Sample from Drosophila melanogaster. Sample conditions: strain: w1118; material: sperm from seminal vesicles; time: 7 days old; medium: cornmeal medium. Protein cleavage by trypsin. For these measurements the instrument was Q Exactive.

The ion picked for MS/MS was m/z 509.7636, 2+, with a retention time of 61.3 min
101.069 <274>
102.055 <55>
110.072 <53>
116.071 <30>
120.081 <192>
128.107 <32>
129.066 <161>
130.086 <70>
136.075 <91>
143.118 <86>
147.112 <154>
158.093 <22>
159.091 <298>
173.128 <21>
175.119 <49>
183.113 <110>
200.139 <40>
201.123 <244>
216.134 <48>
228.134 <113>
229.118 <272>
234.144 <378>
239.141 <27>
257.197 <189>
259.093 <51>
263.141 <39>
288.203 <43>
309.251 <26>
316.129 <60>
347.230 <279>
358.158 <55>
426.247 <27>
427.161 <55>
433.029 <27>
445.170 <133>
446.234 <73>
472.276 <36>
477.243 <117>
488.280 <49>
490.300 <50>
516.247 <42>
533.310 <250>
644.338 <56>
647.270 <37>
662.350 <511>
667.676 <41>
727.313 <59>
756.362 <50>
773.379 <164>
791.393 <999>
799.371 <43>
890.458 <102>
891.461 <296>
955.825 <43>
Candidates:
* GAVEEWLSK [99%]
Modifications: none; Calculated monoisotopic mass: 1017.5131 Da; Intensity explained: 73%; Cleavages seen: 7 of 8; Taxon: Drosophila melanogaster; Precursor neutral mass: 1017.513 Da; Order not fixed by the main ion series: G1-A2
Assignments:
* 101.069 = a_2
* 102.055 = imm. E
* 129.066 = b_2
* 130.086 = y_1-NH3
* 147.112 = y_1
* 159.091 = imm. W
* 173.128 = internal LS-CO
* 183.113 = internal LS-H2O
* 200.139 = a_3
* 201.123 = internal LS
* 216.134 = y_2-H2O
* 228.134 = b_3
* 229.118 = internal VE
* 234.144 = y_2
* 259.093 = internal EE
* 316.129 = internal EW
* 347.230 = y_3
* 358.158 = internal VEE
* 427.161 = internal EEW-H2O
* 445.170 = internal EEW
* 516.247 = internal EWLS
* 533.310 = y_4
* 644.338 = y_5-H2O
* 662.350 = y_5
* 773.379 = y_6-H2O
* 791.393 = y_6
* 890.458 = y_7